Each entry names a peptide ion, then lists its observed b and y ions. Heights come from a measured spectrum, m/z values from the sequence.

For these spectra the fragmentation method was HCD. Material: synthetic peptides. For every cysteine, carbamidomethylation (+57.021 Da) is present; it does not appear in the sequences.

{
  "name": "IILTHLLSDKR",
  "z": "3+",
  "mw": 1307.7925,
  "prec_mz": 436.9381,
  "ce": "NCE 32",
  "mz": [175.12,227.18,303.21,346.23,418.24,434.75,485.28,505.27,541.82,578.37,598.36,618.36,691.45,731.44,868.50,969.55],
  "intensity": [17,17,100,2,2,49,28,15,35,9,17,38,2,33,9,6],
  "ion": ["y1","b2","y2","b6²⁺","y3","y7²⁺","y8²⁺","y4","y9²⁺","b5","y10²⁺","y5","b6","y6","y7","y8"]
}

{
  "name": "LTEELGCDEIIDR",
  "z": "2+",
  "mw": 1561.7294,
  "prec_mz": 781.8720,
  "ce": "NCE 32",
  "mz": [175.12,215.14,290.15,344.18,403.23,473.22,516.31,545.76,586.31,645.36,674.81,760.38,920.41,977.44,1090.52,1219.56,1348.60,1449.65],
  "intensity": [20,26,10,5,11,16,10,3,2,15,1,12,17,100,42,21,21,4],
  "ion": ["y1","b2","y2","b3","y3","b4","y4","y9²⁺","b5","y5","y11²⁺","y6","y7","y8","y9","y10","y11","y12"]
}

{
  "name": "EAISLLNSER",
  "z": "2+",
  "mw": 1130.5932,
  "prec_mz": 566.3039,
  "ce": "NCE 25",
  "mz": [175.12,201.09,304.16,314.17,366.21,391.19,401.20,409.72,466.26,501.78,505.24,514.29,618.32,627.37,731.40,818.44,931.52,1002.56],
  "intensity": [3,33,3,11,2,10,10,6,18,3,48,6,81,3,32,100,20,2],
  "ion": ["y1","b2","y2","b3","y6²⁺","y3","b4","y7²⁺","y8²⁺","y9²⁺","y4","b5","y5","b6","y6","y7","y8","y9"]
}

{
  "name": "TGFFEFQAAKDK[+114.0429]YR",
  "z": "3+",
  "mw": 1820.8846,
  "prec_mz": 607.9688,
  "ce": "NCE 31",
  "mz": [159.08,175.12,306.14,338.18,412.22,447.74,453.21,483.26,547.29,580.32,582.26,620.83,685.35,695.35,758.88,823.44,832.41,860.93,894.48,965.52,1093.57,1240.64,1369.69],
  "intensity": [19,2,12,2,1,3,1,4,8,8,1,37,56,15,100,12,36,29,16,19,5,4,2],
  "ion": ["b2","y1","b3","y2","y5²⁺","y6²⁺","b4","y7²⁺","y8²⁺","y3","b5","y9²⁺","y10²⁺","y4","y11²⁺","y5","y12²⁺","y13²⁺","y6","y7","y8","y9","y10"]
}

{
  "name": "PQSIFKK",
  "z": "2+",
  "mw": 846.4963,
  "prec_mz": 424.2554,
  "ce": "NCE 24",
  "mz": [147.11,226.12,275.21,311.70,313.15,351.20,375.73,422.28,426.23,535.36,573.30,622.39,701.40,750.45],
  "intensity": [63,50,9,2,12,2,5,9,10,5,10,100,12,19],
  "ion": ["y1","b2","y2","y5²⁺","b3","b6²⁺","y6²⁺","y3","b4","y4","b5","y5","b6","y6"]
}

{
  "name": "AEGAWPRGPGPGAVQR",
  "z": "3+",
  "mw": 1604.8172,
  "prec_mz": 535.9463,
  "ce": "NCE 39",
  "mz": [175.12,201.09,258.11,303.18,314.18,329.15,402.25,473.28,497.78,530.30,546.31,627.36,639.35,674.87,684.38,703.38,767.90,781.43,825.40,838.45,979.47],
  "intensity": [31,31,25,4,3,3,2,3,6,8,91,9,37,15,6,100,6,13,1,27,1],
  "ion": ["y1","b2","b3","y2","y6²⁺","b4","y3","y4","y10²⁺","y5","y11²⁺","y6","y12²⁺","y13²⁺","y7","y14²⁺","y15²⁺","y8","b8","y9","b10"]
}

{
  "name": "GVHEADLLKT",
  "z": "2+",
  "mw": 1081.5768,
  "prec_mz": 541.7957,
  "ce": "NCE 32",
  "mz": [120.07,157.10,248.16,294.16,361.24,361.68,423.20,463.75,474.33,482.27,494.24,513.28,589.36,609.26,660.39,722.35,789.44,835.43,926.49],
  "intensity": [6,2,53,32,4,2,21,41,5,1,14,2,2,59,9,100,20,57,10],
  "ion": ["y1","b2","y2","b3","y3","b7²⁺","b4","y8²⁺","y4","b9²⁺","b5","y9²⁺","y5","b6","y6","b7","y7","b8","y8"]
}

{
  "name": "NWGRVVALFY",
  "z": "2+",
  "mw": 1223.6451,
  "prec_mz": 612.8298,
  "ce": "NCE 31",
  "mz": [182.08,301.13,329.15,356.70,392.22,442.23,448.76,514.25,612.34,613.32,712.39,783.43,896.51,924.53,1043.58],
  "intensity": [49,5,70,4,19,1,6,3,2,5,11,40,100,15,24],
  "ion": ["y1","b2","y2","b6²⁺","b7²⁺","y3","b8²⁺","b4","y5","b5","b6","b7","b8","y8","b9"]
}

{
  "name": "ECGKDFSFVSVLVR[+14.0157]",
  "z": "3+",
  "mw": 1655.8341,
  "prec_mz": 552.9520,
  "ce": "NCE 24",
  "mz": [189.13,250.68,288.20,290.08,294.20,343.73,401.29,417.27,486.20,500.36,535.73,579.25,587.39,684.39,686.46,737.29,764.40,824.32,833.52,971.39,1070.46,1157.49],
  "intensity": [3,2,9,2,5,7,31,2,9,19,7,4,100,7,21,1,1,5,4,20,3,1],
  "ion": ["y1","y4²⁺","y2","b2","y5²⁺","y6²⁺","y3","y7²⁺","b8²⁺","y4","b9²⁺","b10²⁺","y5","y12²⁺","y6","b6","y13²⁺","b7","y7","b8","b9","b10"]
}

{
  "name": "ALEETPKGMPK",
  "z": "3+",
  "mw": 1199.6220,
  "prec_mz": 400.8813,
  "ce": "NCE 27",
  "mz": [147.11,185.13,244.17,329.19,375.21,379.72,385.21,432.23,444.24,479.24,508.76,560.32,565.30,657.38,758.42,887.47,1016.51],
  "intensity": [6,24,31,20,1,19,1,12,14,1,100,3,36,47,17,13,2],
  "ion": ["y1","b2","y2","y6²⁺","y3","y7²⁺","b7²⁺","y4","y8²⁺","b9²⁺","y9²⁺","y5","y10²⁺","y6","y7","y8","y9"]
}

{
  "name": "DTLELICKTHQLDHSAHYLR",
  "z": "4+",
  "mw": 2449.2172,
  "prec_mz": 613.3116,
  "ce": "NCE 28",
  "mz": [175.12,217.08,294.67,442.23,459.21,589.29,620.32,626.98,664.68,707.69,739.37,745.39,746.39,784.39,803.42,883.43,998.48],
  "intensity": [17,44,6,28,22,39,17,67,100,100,11,94,39,22,11,28,11],
  "ion": ["y1","b2","y4²⁺","y7²⁺","b4","y14³⁺","y10²⁺","y15³⁺","y16³⁺","y17³⁺","y12²⁺","y18³⁺","y6","b13²⁺","y13²⁺","y14²⁺","y8"]
}